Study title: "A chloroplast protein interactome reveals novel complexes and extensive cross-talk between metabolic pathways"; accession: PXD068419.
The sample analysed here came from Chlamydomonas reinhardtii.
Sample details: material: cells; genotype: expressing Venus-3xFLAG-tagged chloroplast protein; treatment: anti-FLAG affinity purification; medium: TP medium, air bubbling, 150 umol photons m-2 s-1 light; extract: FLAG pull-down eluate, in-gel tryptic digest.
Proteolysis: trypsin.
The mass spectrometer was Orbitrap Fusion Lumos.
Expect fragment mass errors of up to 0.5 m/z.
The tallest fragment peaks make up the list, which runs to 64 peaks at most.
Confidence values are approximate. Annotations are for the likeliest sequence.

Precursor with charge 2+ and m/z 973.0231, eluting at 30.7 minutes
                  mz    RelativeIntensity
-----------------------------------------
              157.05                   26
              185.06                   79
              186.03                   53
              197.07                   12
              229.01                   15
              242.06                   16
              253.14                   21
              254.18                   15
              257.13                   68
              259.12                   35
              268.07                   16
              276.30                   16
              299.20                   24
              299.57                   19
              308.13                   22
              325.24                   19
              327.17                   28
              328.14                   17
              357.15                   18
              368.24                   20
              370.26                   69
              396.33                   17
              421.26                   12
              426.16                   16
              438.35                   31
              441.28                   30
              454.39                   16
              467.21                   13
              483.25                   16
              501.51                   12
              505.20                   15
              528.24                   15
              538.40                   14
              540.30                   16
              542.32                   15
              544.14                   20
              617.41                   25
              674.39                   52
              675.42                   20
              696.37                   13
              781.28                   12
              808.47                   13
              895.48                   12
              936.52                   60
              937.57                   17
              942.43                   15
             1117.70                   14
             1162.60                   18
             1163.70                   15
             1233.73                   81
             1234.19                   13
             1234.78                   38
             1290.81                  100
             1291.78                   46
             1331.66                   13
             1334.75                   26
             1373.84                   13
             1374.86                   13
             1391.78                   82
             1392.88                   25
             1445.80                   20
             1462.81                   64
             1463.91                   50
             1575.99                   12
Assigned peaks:
157.05 → a2
185.06 → b2
242.06 → b3
276.30 → y2
370.26 → b4
483.25 → b5
617.41 → y10(2+)
674.39 → y5
675.42 → y5 13C
696.37 → y12(2+)
936.52 → y7
937.57 → y7 13C
1233.73 → y10
1290.81 → y11
1291.78 → y11 13C
1373.84 → y12-H2O
1374.86 → y12-H2O 13C
1391.78 → y12
1392.88 → y12 13C
1445.80 → y13-NH3
1462.81 → y13
1463.91 → y13 13C
1575.99 → y14
Proposed peptide: IAGQLATGPSIFDELREK (confidence 99%)
Molecular formula: C86H141N23O28 | Calculated mass: 1944.0316 Da | Matched intensity: 52% | Bond coverage: 10 of 17 | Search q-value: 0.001 | Species: Chlamydomonas reinhardtii | Precursor neutral mass: 1944.032 Da